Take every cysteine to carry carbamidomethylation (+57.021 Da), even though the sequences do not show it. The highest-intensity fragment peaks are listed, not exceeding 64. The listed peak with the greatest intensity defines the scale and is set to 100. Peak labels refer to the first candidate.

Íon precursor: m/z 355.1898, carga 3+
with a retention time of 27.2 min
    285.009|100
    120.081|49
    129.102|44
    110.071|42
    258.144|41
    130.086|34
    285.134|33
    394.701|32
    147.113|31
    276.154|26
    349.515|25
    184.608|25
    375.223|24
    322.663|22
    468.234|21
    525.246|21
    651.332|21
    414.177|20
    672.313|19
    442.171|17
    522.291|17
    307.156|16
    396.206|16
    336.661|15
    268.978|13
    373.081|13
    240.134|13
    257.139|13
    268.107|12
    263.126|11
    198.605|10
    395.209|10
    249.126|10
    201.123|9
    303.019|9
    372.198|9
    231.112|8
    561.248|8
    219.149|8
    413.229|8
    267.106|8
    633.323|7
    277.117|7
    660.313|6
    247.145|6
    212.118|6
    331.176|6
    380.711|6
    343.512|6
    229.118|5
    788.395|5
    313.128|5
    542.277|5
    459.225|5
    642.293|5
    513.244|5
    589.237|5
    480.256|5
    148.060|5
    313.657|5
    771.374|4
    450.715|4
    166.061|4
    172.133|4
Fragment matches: y1 +K (147.113); y2 +E (276.154); y3 +V (375.223); y4 +F (522.291); y5 +E (651.332); y7 2+ +FH (468.234); b3 +KFH (413.229); b4 +E (542.277); b7 2+ +FVE (459.225); y1-H2O (129.102); y1-NH3 (130.086); y2-H2O (258.144); y5-H2O (633.323); b3-NH3 (396.206); b3-NH3 2+ (198.605); b4-NH3 (525.246); b4-NH3 2+ (263.126); b5-NH3 (672.313); b5-NH3 2+ (336.661); b6-NH3 (771.374); b7-NH3 2+ (450.715); prec-NH3 3+ (349.515); int. VE-CO (201.123); int. FV-CO (219.149); int. VE (229.118); int. FV (247.145); int. FH-CO (257.139); int. HE (267.106); int. EF (277.117); int. FH (285.134); int. FHE (414.177); int. HEFV (513.244); int. FHEF (561.248); imm H (110.071); imm F (120.081)
Sequence: KFHEFVEK
Confidence: high
Next best: n/a
Molecular formula: C51H74N12O13 | Calculated mass: 1062.5498 Da | Mass error: -2.1 ppm | Matched intensity: 62% | From protein: Hypoxia-inducible factor 1-alpha inhibitor (HIF1AN, Q9NWT6) | Taxon: Homo sapiens

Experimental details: Material from Homo sapiens was analysed. Ions fragmented via HCD.